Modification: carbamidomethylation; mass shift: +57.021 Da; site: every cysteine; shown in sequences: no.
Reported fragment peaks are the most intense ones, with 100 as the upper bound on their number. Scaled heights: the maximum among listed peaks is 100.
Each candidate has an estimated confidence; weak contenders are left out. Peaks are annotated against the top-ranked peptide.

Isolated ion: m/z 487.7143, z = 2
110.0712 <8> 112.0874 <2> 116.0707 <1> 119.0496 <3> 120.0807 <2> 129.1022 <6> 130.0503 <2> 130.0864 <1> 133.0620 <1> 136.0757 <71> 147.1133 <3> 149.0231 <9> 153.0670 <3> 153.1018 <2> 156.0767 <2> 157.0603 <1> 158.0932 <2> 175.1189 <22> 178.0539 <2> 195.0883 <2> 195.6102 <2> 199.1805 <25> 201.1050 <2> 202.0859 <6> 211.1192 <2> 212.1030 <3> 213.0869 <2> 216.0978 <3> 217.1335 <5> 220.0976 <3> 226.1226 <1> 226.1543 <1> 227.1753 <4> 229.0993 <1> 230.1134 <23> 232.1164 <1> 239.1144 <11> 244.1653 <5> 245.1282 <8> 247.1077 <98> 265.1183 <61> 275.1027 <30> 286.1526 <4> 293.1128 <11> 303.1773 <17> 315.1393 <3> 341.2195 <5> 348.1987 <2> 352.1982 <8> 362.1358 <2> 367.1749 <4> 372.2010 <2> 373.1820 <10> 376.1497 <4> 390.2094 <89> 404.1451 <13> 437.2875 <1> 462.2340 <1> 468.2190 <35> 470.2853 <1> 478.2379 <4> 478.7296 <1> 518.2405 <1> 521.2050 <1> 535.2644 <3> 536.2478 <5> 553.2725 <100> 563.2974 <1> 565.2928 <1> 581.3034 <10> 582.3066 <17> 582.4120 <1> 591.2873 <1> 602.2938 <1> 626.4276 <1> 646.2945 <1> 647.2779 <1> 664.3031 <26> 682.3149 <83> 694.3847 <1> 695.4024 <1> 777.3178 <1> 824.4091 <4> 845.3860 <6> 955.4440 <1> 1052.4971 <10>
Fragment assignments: 175.1189: y1 +R, 303.1773: y2 +Q, 390.2094: y3 +S, 553.2725: y4 +Y, 682.3149: y5 +E, 845.3860: y6 +Y, 293.1128: b2 +EY, 158.0932: y1-NH3, 286.1526: y2-NH3, 372.2010: y3-H2O, 373.1820: y3-NH3, 535.2644: y4-H2O, 536.2478: y4-NH3, 664.3031: y5-H2O, 275.1027: b2-H2O, 404.1451: b3-H2O, 265.1183: a2, 216.0978: int(SQ), 112.0874: R-NH3 immonium, 136.0757: Y immonium
Interpretation: EYEYSQR, very high
Calculated monoisotopic mass: 973.4141 Da
Mass error: -0.1 ppm
Bond coverage: 6 of 6
From protein: Splicing factor, proline- and glutamine-rich (SFPQ, P23246)
Position in protein: 487-493
Peptide ends: one end was not made by the enzyme
Order taken from the database: none

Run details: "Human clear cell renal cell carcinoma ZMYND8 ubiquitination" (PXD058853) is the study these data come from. Taxonomy: Homo sapiens. Conditions of this sample: strain: HEK293T; material: cell lysate immunoprecipitate; genotype: overexpression of tagged ZMYND8, ubiquitin and SPOP. The digesting enzyme was trypsin. The instrument in this experiment was LTQ Orbitrap Elite. The peak lists were processed by MaxQuant, which moves fragments of known charge to their 1+ m/z.